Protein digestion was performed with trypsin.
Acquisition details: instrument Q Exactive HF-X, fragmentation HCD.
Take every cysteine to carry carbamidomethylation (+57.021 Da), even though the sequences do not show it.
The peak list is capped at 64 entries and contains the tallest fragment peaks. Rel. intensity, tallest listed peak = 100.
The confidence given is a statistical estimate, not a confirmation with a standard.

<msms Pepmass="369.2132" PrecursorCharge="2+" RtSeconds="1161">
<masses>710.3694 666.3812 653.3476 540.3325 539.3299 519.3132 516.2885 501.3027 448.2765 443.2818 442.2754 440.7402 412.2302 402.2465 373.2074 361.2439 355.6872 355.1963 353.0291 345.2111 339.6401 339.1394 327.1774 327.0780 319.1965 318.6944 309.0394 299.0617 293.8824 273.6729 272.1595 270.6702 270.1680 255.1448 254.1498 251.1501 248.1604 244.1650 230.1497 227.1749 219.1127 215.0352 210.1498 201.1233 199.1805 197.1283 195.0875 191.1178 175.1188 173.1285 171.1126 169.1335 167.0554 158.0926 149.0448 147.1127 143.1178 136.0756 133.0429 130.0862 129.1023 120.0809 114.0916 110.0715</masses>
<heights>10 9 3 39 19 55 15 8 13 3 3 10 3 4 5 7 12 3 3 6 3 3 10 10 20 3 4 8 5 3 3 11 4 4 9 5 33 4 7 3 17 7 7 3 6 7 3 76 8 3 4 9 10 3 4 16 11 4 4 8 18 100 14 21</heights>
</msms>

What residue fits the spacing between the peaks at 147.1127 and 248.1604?
A difference of 101.0477 is observed; it matches threonine (T), residue mass 101.0477.

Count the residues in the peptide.
It contains 7 residues.

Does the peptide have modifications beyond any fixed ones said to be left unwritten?
No modification to report.

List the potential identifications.
AFASLTK (confidence 99%)

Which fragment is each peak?
147.1127,y1
248.1604,y2
361.2439,y3
448.2765,y4
519.3132,y5
666.3812,y6
219.1127,b2
129.1023,y1-18
130.0862,y1-17
230.1497,y2-18
501.3027,y5-18
191.1178,a2
173.1285,int. SL-28
201.1233,int. SL
254.1498,int. ASL-18
272.1595,int. ASL
373.2074,int. ASLT
120.0809,immonium F

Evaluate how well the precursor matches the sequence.
The theoretical m/z is 369.2132, which gives an error of -0.1 ppm.

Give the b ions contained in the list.
b2.